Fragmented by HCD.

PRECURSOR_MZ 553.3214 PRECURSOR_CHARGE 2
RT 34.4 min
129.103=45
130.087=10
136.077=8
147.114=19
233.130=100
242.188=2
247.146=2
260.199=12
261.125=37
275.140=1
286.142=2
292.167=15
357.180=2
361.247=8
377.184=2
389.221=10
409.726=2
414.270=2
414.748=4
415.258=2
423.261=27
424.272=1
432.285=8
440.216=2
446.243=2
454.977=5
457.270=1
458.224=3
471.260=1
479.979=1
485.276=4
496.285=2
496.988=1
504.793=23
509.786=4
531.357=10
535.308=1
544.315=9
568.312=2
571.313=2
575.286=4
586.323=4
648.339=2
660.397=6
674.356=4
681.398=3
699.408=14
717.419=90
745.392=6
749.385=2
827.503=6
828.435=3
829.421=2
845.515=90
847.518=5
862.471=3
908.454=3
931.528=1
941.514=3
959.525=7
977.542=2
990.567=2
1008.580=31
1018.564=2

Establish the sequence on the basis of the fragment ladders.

Given a precursor m/z of 553.3214 and a charge of 2+, the neutral mass equals 1104.628 Da.

In the y series, reading runs from the C-terminus and begins at water plus a proton (19.018):
y1 147.114: +128.096 = K
y2 260.199: +113.085 = L/I
y3 361.247: +101.048 = T
y4 432.285: +71.038 = A
y5 531.357: +99.072 = V
y6 660.397: +129.040 = E
y7 717.419: +57.022 = G
y8 845.515: +128.096 = K
y9 1008.580: +163.065 = Y
Remainder from the last y ion to MH+: 97.06 = P

b series (read from the N-terminus; start 1.007, a proton):
b2 261.125: +260.118 = a gap that fits L/I + M(+15.99), or P + Y (order open)
b3 389.221: +128.096 = K
b4 446.243: +57.022 = G
b5 575.286: +129.043 = E
b6 674.356: +99.070 = V
b7 745.392: +71.036 = A
b9 959.525: +214.133 = a gap that fits L/I + T (order open)
The whole peptide (MH+ - H2O) lies 128.10 above the last b ion, matching K

Match = PYKGEVATLK, mass (calc.) = 1104.618 Da. The masses do not tell L from I, so that choice is not read from the ladders.

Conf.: 99%
Ions assigned:
y1-H2O: 129.103
y1-NH3: 130.087
immonium Y: 136.077
y1: 147.114
a2: 233.130
y2-H2O: 242.188
y2: 260.199
b2: 261.125
int GEV: 286.142
int YK: 292.167
int GEVA: 357.180
y3: 361.247
b3: 389.221
y4-H2O: 414.270
y8-NH3^2: 414.748
y4-NH3: 415.258
y8^2: 423.261
y4: 432.285
b4: 446.243
b9-H2O^2: 471.260
y9-NH3^2: 496.285
y9^2: 504.793
y5: 531.357
parent-H2O^2: 544.315
b5: 575.286
y6: 660.397
b6: 674.356
y7-H2O: 699.408
y7: 717.419
b7: 745.392
y8-H2O: 827.503
b8-H2O: 828.435
b8-NH3: 829.421
y8: 845.515
a9: 931.528
b9-H2O: 941.514
b9: 959.525
y9-H2O: 990.567
y9: 1008.580